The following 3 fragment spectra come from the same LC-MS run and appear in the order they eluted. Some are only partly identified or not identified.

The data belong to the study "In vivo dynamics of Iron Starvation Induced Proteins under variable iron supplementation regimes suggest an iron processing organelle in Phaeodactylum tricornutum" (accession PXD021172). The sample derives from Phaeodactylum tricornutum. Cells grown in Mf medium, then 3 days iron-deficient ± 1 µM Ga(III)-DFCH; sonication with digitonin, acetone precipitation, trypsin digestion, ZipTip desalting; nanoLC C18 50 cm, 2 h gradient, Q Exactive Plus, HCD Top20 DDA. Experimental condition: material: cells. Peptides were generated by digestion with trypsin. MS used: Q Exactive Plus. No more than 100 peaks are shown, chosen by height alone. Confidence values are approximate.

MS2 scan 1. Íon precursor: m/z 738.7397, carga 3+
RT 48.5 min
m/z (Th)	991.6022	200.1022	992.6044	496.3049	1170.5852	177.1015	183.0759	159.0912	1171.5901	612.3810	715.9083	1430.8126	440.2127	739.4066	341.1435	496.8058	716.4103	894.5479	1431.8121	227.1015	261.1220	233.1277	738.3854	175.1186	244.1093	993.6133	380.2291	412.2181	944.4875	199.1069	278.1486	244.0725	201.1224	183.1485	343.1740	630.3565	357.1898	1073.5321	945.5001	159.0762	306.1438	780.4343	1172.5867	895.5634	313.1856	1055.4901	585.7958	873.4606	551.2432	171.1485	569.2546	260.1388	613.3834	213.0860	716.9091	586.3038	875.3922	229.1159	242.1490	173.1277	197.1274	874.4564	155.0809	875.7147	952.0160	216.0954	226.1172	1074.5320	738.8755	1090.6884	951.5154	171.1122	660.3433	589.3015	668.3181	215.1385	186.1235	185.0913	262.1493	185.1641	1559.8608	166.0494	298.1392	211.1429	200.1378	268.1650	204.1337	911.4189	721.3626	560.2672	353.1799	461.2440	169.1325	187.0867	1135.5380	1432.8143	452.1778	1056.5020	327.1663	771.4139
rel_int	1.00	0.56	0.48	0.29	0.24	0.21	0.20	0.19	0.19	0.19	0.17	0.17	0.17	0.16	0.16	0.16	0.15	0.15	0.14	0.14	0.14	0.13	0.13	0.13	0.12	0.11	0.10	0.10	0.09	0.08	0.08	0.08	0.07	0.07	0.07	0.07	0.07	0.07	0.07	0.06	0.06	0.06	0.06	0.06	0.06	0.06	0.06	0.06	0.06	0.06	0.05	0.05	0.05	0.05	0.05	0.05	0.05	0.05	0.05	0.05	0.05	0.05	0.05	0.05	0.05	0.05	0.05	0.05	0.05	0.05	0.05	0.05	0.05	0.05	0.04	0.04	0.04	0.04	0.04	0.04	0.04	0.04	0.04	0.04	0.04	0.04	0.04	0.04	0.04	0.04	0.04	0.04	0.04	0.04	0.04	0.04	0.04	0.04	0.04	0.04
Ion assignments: no assignments
Leading candidate: none found
Observed mass: 2213.197 Da

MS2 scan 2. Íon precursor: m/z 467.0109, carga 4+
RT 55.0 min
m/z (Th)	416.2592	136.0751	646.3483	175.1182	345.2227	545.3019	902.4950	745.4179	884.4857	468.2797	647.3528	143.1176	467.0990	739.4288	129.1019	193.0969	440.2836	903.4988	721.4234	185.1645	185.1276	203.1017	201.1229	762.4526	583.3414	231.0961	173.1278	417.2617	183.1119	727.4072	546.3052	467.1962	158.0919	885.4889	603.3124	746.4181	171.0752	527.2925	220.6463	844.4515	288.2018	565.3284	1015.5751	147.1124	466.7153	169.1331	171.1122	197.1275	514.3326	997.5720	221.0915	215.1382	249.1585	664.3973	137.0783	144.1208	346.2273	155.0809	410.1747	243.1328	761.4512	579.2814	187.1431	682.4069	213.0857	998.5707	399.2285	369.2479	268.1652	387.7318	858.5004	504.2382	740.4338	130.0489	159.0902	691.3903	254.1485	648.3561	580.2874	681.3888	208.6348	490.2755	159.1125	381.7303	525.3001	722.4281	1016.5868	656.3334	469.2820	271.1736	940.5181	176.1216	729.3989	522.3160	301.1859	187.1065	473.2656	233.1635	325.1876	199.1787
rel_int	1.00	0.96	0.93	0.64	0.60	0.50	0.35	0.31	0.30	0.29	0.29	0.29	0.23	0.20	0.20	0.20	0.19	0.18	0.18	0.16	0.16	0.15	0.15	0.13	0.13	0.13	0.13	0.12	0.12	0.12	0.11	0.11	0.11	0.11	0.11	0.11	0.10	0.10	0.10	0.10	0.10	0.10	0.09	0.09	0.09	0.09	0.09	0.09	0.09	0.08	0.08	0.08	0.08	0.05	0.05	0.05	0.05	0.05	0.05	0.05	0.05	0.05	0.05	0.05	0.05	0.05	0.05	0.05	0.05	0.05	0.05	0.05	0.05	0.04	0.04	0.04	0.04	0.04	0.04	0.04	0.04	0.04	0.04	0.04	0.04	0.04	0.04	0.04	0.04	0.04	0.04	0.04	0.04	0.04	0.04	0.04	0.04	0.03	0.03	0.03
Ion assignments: 175.12 is y1, 288.20 is y2, 345.22 is y3, 416.26 is y4, 208.63 is y4 2+, 545.30 is y5, 646.35 is y6, 745.42 is y7, 858.50 is y8, 171.11 is b1, 844.45 is b8, 158.09 is y1-NH3, 271.17 is y2-NH3, 527.29 is y5-H2O, 727.41 is y7-H2O, 525.30 is b5-CH4SO, 143.12 is a1, 173.13 is VT-CO internal, 183.11 is VT-H2O internal, 185.13 is LA internal, 193.10 is GY-CO internal, 201.12 is VT internal, 203.10 is TE-CO internal, 213.09 is TE-H2O internal, 221.09 is GY internal, 231.10 is TE internal, 136.08 is Imm-Y, 137.08 is Imm-Y isotope, 144.12 is a1 isotope, 176.12 is y1 isotope, 346.23 is y3 isotope, 417.26 is y4 isotope, 546.31 is y5 isotope, 647.35 is y6 isotope, 648.36 is y6 2nd isotope, 746.42 is y7 isotope
Leading candidate: [Carbamidomethyl]-ISM[Oxidation]LAVVGYLVTEAGIR
Estimated confidence: 60%
Competing matches: another sequence or form (40%)
Observed mass: 1864.014 Da

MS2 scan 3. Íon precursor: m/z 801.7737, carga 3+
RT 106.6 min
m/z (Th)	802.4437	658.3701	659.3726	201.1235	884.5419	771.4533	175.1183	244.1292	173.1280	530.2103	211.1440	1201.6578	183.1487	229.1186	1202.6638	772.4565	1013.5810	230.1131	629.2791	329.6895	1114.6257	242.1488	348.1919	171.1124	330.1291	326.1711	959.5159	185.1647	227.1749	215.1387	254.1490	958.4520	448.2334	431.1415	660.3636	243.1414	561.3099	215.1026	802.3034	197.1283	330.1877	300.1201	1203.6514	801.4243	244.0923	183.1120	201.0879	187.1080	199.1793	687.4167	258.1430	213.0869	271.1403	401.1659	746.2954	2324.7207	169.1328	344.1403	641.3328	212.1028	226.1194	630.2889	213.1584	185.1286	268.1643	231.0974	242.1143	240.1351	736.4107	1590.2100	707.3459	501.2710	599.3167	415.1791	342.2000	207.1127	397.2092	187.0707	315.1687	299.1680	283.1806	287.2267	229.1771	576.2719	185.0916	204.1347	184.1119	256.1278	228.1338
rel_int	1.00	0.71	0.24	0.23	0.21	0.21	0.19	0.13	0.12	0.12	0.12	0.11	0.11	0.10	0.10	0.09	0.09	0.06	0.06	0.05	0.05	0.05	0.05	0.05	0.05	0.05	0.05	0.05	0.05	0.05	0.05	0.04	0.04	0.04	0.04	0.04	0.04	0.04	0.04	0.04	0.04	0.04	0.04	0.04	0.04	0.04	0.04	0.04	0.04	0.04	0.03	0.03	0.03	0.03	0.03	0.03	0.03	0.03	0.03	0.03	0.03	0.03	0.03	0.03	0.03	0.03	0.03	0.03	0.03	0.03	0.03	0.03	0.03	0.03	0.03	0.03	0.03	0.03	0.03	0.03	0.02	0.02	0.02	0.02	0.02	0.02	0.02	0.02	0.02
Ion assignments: 175.12 is y1, 448.23 is y3, 561.31 is y4, 658.37 is y5, 329.69 is y5 2+, 771.45 is y6, 884.54 is y7, 1013.58 is y8, 1114.63 is y9, 1201.66 is y10, 215.10 is b2, 330.13 is b3, 401.17 is b4, 530.21 is b5, 629.28 is b6, 958.45 is b9-H2O, 187.11 is a2, 173.13 is IS-CO internal, 183.11 is IS-H2O internal, 183.15 is IP-CO internal, 185.16 is VI-CO internal, 187.07 is DA internal, 199.18 is LL-CO internal, 201.09 is AE internal, 201.12 is IS internal, 211.14 is IP internal, 213.09 is TE-H2O internal, 213.16 is VI internal, 227.17 is LL internal, 229.12 is EV internal, 231.10 is TE internal, 342.20 is EVI internal, 348.19 is ISF internal, 415.18 is DAEV internal, 431.14 is DDAE internal, 330.19 is y5 2+ isotope, 659.37 is y5 isotope, 772.46 is y6 isotope, 1202.66 is y10 isotope
Leading candidate: VDDAEVISFLLSTEIIPLC[Carbamidomethyl]LR
Estimated confidence: 90%
Elemental formula: C108H179N25O34S
Matched intensity: 58%
Organism: Phaeodactylum tricornutum
Observed mass: 2402.299 Da